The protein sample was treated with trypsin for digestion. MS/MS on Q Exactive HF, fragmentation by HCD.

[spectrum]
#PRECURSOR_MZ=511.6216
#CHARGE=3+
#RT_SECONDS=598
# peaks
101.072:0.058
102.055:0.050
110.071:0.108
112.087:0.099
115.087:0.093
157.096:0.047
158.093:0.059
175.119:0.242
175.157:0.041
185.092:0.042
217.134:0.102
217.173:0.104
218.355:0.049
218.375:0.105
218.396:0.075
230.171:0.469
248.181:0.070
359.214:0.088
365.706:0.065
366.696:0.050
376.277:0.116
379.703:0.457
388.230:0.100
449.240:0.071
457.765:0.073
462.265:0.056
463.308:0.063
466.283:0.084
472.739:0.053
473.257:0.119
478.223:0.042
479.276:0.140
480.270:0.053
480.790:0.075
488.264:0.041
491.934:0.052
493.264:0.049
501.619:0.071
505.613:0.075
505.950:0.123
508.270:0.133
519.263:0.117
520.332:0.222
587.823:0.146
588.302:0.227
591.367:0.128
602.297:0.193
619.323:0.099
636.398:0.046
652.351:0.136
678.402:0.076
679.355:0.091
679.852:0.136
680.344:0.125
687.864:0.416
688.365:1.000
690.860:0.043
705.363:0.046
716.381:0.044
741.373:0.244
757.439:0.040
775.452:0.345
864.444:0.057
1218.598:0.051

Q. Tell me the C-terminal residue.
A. Lysine, symbol K.

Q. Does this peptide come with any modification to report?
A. Yes, as follows: a TMT 6/10/11-plex tag on the N-terminus and a TMT 6/10/11-plex tag on K10.

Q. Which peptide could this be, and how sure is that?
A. (+229.16)-ENERPSAGSK(+229.16)
Reliability: almost certain

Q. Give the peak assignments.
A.
immonium E 102.055
immonium R-NH3 112.087
intact tag 230.171
b1 359.214
y1 376.277
b4^2 379.703
y6^2 388.230
y7-NH3^2 457.765
y2 463.308
y7^2 466.283
b2 473.257
prec-H2O^3 505.613
prec-NH3^3 505.950
y3 520.332
y9^2 587.823
y4 591.367
b3 602.297
y5 678.402
b4-NH3 741.373
y6-H2O 757.439
y6 775.452

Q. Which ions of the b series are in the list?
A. b1, b2, b3 and b4.

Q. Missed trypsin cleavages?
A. Zero missed sites.

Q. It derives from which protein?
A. Signal recognition particle subunit SRP68 (Srp68, A0A8I6G2B2), residues 107 to 116.